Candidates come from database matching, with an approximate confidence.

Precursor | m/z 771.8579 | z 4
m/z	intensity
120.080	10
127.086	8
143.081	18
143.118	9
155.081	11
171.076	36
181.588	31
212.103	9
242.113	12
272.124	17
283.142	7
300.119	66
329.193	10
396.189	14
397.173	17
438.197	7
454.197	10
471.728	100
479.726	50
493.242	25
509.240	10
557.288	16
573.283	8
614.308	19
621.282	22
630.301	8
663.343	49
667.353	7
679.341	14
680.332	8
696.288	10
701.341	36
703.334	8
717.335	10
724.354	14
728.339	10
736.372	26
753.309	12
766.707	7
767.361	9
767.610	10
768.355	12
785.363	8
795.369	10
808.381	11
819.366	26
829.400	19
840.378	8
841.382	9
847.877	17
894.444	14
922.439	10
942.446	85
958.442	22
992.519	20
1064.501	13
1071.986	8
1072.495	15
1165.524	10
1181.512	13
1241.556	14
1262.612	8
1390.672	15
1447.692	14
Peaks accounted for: {"329.193": "y3", "557.288": "y5", "614.308": "y6", "701.341": "y7", "829.400": "y9", "942.446": "y10", "471.728": "y10^2+", "1241.556": "y13", "621.282": "y13^2+", "819.366": "y17^2+", "847.877": "y18^2+", "663.343": "b8", "1262.612": "b14", "1390.672": "b15", "1447.692": "b16", "143.118": "a2", "767.361": "p-H2O^4+", "767.610": "p-NH3^4+", "127.086": "internal GP-CO", "143.081": "internal P(ox)G-CO", "155.081": "internal GP", "171.076": "internal P(ox)G", "242.113": "internal GAP(ox)", "283.142": "internal GPQ", "300.119": "internal GEP(ox)", "396.189": "internal P(ox)GPQ", "397.173": "internal P(ox)PGE", "493.242": "internal P(ox)GPPGA", "120.080": "imm. F"}
Putative peptide: GLP(ox)GPPGAP(ox)GPQGFQGP(ox)PGEP(ox)GEP(ox)GASGPMGPR (10%); alternatively GLPGPP(ox)GAP(ox)GPQGFQGP(ox)PGEP(ox)GEP(ox)GASGPMGPR (10%); alternatively GLPGP(ox)PGAP(ox)GPQGFQGPP(ox)GEP(ox)GEP(ox)GASGPMGPR (10%)
Same sequence; the site is what is uncertain.

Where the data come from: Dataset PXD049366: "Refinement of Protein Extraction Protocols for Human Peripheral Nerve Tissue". The sample was prepared from Homo sapiens. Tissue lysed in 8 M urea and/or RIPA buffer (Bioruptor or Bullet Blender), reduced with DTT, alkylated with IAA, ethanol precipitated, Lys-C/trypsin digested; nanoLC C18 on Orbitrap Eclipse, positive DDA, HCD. The peptides result from digestion with trypsin. Recorded with HCD fragmentation (instrument: Orbitrap Eclipse).